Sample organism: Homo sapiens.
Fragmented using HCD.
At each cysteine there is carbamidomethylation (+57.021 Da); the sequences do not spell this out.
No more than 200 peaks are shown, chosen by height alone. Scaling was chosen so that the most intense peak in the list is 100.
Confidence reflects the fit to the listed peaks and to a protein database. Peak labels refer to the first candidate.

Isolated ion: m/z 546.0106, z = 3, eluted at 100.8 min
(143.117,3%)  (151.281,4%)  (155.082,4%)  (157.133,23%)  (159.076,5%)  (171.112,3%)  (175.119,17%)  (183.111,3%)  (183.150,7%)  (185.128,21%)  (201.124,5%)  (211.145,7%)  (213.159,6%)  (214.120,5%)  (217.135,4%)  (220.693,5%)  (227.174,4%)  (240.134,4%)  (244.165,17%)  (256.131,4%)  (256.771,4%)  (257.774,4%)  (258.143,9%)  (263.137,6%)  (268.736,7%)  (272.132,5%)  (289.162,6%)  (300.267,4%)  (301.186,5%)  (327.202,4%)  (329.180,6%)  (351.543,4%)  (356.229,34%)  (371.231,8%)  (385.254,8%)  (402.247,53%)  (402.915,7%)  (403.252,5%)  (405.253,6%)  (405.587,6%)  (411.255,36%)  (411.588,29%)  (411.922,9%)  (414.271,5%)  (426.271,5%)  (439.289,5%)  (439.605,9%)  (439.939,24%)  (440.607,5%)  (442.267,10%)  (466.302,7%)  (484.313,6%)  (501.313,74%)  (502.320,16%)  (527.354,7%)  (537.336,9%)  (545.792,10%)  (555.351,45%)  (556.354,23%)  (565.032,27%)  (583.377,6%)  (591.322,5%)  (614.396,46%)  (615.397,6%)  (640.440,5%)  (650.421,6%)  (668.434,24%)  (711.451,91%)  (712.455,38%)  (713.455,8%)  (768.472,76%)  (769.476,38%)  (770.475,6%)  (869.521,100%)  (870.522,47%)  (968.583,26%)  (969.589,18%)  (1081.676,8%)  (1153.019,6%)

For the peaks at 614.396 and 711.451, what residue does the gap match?
Gap: 97.055 | Match: proline (P) | Residue mass: 97.053

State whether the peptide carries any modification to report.
Negative.

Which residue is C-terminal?
Arginine [R].

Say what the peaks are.
175.119 (y1 +R), 289.162 (y2 +N), 402.247 (y3 +L), 501.313 (y4 +V), 614.396 (y5 +L), 711.451 (y6 +P), 356.229 (y6(2+)), 768.472 (y7 +G), 869.521 (y8 +T), 968.583 (y9 +V), 1081.676 (y10 +L), 185.128 (b2 +LA), 329.180 (b4 +SG), 442.267 (b5 +L), 555.351 (b6 +L), 668.434 (b7 +L), 272.132 (y2-NH3), 537.336 (b6-H2O), 650.421 (b7-H2O), 157.133 (a2), 244.165 (a3), 301.186 (a4), 414.271 (a5), 527.354 (a6), 640.440 (a7), 143.117 (GL-CO internal), 155.082 (GP internal), 159.076 (AS internal), 171.112 (GL internal), 183.111 (VT-H2O internal), 183.150 (PL-CO internal), 201.124 (VT internal), 211.145 (PL internal), 213.159 (LV internal), 227.174 (LL internal), 240.134 (SGL-H2O internal), 256.131 (TGP internal), 258.143 (SGL internal), 327.202 (VLN internal), 371.231 (SGLL internal), 403.252 (y3 isotope), 502.320 (y4 isotope), 556.354 (b6 isotope), 615.397 (y5 isotope), 712.455 (y6 isotope), 713.455 (y6 2nd isotope), 769.476 (y7 isotope), 770.475 (y7 2nd isotope), 870.522 (y8 isotope), 969.589 (y9 isotope)

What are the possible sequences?
* LASGLLLVTGPLVLNR [secure, 99%]

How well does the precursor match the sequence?
Compared with the calculated m/z (546.0101), the error amounts to +1.0 ppm.